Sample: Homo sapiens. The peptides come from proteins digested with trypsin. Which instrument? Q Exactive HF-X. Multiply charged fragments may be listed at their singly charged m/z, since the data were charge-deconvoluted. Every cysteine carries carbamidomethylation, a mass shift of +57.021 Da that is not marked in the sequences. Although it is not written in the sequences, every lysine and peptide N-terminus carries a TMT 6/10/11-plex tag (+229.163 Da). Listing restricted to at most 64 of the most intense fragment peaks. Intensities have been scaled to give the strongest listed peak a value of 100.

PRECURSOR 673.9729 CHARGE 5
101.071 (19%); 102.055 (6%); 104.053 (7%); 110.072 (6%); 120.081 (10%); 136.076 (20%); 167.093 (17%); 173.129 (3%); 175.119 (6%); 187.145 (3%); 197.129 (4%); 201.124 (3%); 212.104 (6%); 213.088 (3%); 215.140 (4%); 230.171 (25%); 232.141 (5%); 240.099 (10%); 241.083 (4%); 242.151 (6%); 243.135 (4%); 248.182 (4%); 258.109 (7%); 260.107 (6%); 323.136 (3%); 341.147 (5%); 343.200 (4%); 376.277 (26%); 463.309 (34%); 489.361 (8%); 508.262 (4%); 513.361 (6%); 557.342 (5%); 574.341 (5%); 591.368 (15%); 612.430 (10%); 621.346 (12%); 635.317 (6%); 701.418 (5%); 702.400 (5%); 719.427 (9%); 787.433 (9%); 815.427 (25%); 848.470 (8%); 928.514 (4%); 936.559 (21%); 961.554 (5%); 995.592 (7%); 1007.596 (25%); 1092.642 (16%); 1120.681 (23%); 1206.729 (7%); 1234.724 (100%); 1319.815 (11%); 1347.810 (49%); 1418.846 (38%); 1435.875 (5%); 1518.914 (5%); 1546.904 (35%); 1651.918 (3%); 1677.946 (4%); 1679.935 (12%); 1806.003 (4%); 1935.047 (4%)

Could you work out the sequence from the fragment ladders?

The 5+ precursor ion, m/z 673.9729, has neutral mass 3364.828 Da.

Stepping through the y ions from the C-terminus, beginning from water plus a proton (19.018):
y1 376.277: +357.259 = K(+229.16)
y2 463.309: +87.032 = S
y3 591.368: +128.059 = Q
y4 719.427: +128.059 = Q
y5 848.470: +129.043 = E
y6 961.554: +113.084 = L/I
Going from the last y ion to the whole peptide (MH+): 2404.28 = a stretch that the mass alone does not identify

b series, read from the N-terminus, beginning at a proton (1.007):
b 936.559: +935.552 = a stretch that the mass alone does not identify
b 1007.596: +71.037 = A
b 1120.681: +113.085 = L/I
b 1234.724: +114.043 = N
b 1347.810: +113.086 = L/I
b 1418.846: +71.036 = A
b 1546.904: +128.058 = Q
b 1677.946: +131.042 = M
b 1806.003: +128.057 = Q
b 1935.047: +129.044 = E

b 1935.047 plus y 961.554 differs from the neutral mass plus two protons by 470.24 = a stretch that the mass alone does not identify

The steps fix (935.552 Da)ALNLAQMQE(470.24 Da)LEQQSK, where a mass stands for residues that they leave open. L = Leu or Ile.

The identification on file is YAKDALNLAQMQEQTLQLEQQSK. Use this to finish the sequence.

(tmt)-YAK(tmt)D accounts for the 935.552 gap (calc. 935.548).
QTLQ accounts for the 470.24 gap (calc. 470.249).
Whole peptide: calculated 3364.827 Da, measured 3364.828.

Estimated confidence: almost certain
Assignments:
ion	m/z
imm. Q	101.071
imm. E	102.055
imm. M	104.053
imm. Y	136.076
int(TL-CO)	187.145
int(TL-H2O)	197.129
int(TL)	215.140
whole tag	230.171
int(QE-H2O)	240.099
int(LQ)	242.151
int(LE)	243.135
int(QE)	258.109
int(QM)	260.107
int(QTL)	343.200
y1+	376.277
y2+	463.309
y3-NH3+	574.341
y3+	591.368
y4-H2O+	701.418
y4-NH3+	702.400
y4+	719.427
y5+	848.470
b4+	936.559
y6+	961.554
b5+	1007.596
b6+	1120.681
a7+	1206.729
b7+	1234.724
a8+	1319.815
b8+	1347.810
b9+	1418.846
a10+	1518.914
b10+	1546.904
b11+	1677.946
b12+	1806.003
b13+	1935.047